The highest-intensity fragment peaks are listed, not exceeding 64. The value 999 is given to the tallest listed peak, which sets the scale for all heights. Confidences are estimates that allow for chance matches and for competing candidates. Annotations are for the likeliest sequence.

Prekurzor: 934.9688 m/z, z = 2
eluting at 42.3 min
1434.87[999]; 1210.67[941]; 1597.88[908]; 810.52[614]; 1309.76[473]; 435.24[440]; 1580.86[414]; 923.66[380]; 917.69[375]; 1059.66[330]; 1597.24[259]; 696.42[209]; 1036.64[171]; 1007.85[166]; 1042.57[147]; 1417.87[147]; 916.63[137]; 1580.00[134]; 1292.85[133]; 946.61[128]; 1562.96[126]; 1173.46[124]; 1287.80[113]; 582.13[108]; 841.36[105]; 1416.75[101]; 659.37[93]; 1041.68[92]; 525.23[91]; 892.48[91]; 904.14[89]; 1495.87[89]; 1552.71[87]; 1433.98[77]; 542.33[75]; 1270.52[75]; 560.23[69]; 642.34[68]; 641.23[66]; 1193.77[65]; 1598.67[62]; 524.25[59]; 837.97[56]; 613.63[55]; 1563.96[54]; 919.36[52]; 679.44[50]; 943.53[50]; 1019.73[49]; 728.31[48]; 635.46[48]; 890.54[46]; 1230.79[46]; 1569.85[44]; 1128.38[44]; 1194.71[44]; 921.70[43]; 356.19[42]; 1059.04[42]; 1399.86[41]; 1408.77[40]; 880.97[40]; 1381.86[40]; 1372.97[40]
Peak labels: 435.24 [y3 +YPR], 696.42 [y5 +NF], 810.52 [y6 +N], 923.66 [y7 +L], 1036.64 [y8 +L], 1210.67 [y9 +C[Propionamide]], 1309.76 [y10 +V], 1408.77 [y11 +V], 1495.87 [y12 +S], 560.23 [b6], 659.37 [b7 +V], 946.61 [b9 +C[Propionamide]L], 1059.66 [b10 +L], 1287.80 [b12 +NN], 1434.87 [b13 +F], 1597.88 [b14 +Y], 679.44 [y5-NH3], 1019.73 [y8-NH3], 1193.77 [y9-NH3], 356.19 [b4-H2O], 542.33 [b6-H2O], 1041.68 [b10-H2O], 1042.57 [b10-NH3], 1416.75 [b13-H2O], 1417.87 [b13-NH3], 1580.86 [b14-NH3], 1569.85 [a14], 1194.71 [y9-NH3 iso1]
Leading candidate: [Carbamidomethyl]-SGTASVVC[Propionamide]LLNNFYPR (confidence 60%) / other (confidence 40%)
Measured neutral mass: 1867.923 Da

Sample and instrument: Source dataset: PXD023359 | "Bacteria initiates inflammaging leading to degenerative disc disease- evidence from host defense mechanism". The sample analysed here came from Homo sapiens. The sample: clinical group: normal disc. Proteolysis: trypsin. Tandem mass spectra were obtained on LTQ Orbitrap Velos by means of CID fragmentation. MS2 resolution: low (0.5 m/z tolerance).